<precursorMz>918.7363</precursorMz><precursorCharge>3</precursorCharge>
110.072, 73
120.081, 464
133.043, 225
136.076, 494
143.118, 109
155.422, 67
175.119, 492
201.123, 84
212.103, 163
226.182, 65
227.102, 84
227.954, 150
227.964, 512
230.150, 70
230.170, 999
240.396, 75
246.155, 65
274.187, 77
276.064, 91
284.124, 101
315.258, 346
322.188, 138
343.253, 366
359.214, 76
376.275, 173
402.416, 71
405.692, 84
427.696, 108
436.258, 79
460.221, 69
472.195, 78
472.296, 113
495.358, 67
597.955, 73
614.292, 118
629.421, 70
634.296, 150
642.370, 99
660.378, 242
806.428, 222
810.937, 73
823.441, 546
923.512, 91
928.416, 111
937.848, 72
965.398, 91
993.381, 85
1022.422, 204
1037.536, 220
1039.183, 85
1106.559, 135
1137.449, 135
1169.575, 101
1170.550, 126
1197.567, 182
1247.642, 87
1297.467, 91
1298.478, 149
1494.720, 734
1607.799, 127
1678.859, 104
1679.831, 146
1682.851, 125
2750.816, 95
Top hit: [TMT6plex]-ELSTYVDC[Carbamidomethyl]LFC[Carbamidomethyl]DGSDEAEC[Carbamidomethyl]VR
Conf.: very high
Other candidates: none found
Modified residues: a TMT 6/10/11-plex tag on the N-terminus, carbamidomethylation on C8, carbamidomethylation on C11 and carbamidomethylation on C19 | Formula: C111[13C]4H177N28[15N]O43S3 | Mass error: +1.8 ppm | Residues the ladder does not order: S3-T4, V6-D7, L9-F10, S14-E16, A17-C19
Fragment assignments: F immonium (120.08), C(cam) immonium (133.04), Y immonium (136.08), y1 (175.12), whole tag (230.17), y2 (274.19), b1 (359.21), b2 (472.30), y5 (634.30), b4-18 (642.37), b4 (660.38), b5 (823.44), y8 (965.40), y9 (1022.42), b7 (1037.54), y10 (1137.45), a8 (1169.58), b8 (1197.57), y11 (1297.47)

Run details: Sample: Drosophila melanogaster. Sample conditions: material: embryos; time: 18-24 h after egg laying; extract: anti-HA immunoprecipitation; mixed conditions: BRWD3-HA IP and Oregon-R control IP, 3 replicates each. The peptides come from proteins digested with trypsin. How were the spectra acquired? On Orbitrap Fusion, using HCD.